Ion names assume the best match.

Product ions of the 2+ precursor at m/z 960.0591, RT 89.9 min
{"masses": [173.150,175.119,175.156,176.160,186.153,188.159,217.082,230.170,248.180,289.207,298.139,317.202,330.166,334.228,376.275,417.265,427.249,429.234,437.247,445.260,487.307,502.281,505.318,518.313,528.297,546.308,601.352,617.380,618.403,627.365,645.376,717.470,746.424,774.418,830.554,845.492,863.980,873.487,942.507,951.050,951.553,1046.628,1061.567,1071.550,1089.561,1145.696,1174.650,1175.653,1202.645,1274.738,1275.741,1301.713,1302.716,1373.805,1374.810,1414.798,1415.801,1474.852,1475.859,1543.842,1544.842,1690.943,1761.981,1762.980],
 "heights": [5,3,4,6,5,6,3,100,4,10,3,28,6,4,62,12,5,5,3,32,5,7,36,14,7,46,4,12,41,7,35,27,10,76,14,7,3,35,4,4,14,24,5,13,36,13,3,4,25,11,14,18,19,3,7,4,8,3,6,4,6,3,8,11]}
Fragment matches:
y1 +K[TMT6plex]: 376.28
y2 +E: 505.32
y3 +L: 618.40
y4 +V: 717.47
y5 +I: 830.55
y7 +SE: 1046.63
y8 +V: 1145.70
y9 +E: 1274.74
y10 +V: 1373.81
y11 +T: 1474.85
b1 +[TMT6plex]-S: 317.20
b2 +Q: 445.26
b3 +T: 546.31
b4 +V: 645.38
b5 +E: 774.42
b6 +V: 873.49
b8 +SE: 1089.56
b9 +I: 1202.65
b10 +V: 1301.71
b11 +L: 1414.80
b12 +E: 1543.84
y2-18: 487.31
b2-18: 427.25
b3-18: 528.30
b4-18: 627.37
b7-18: 942.51
b8-18: 1071.55
a1: 289.21
a2: 417.27
a3: 518.31
a4: 617.38
a5: 746.42
a6: 845.49
a8: 1061.57
a9: 1174.65
precursor-18^2: 951.05
precursor-17^2: 951.55
internal-SE: 217.08
internal-TVE: 330.17
internal-TVEV: 429.23
cleaved tag: 230.17
a9 isotope: 1175.65
y9 isotope: 1275.74
b10 isotope: 1302.72
b12 isotope: 1544.84
Assignment: [TMT6plex]-SQTVEVSEIVLEK[TMT6plex]
Reliability: 99%
Modified residues: a TMT 6/10/11-plex tag on the N-terminus and a TMT 6/10/11-plex tag on K13
Precursor mass error: +0.4 ppm
Cleavages seen: 11 of 12
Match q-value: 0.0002
Taxon: Drosophila melanogaster

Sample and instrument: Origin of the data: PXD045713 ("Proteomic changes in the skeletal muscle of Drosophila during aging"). The sample under study is from Drosophila melanogaster. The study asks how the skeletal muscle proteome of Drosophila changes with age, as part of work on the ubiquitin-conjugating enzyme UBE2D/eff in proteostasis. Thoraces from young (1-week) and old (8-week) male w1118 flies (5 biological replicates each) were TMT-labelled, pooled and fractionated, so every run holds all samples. Sample details: run type: fraction series; strain: w1118; material: thorax (skeletal muscle), male; mixed conditions: age 1 week and 8 weeks; fraction: 10. Digest: trypsin. Measured on Orbitrap Fusion (HCD).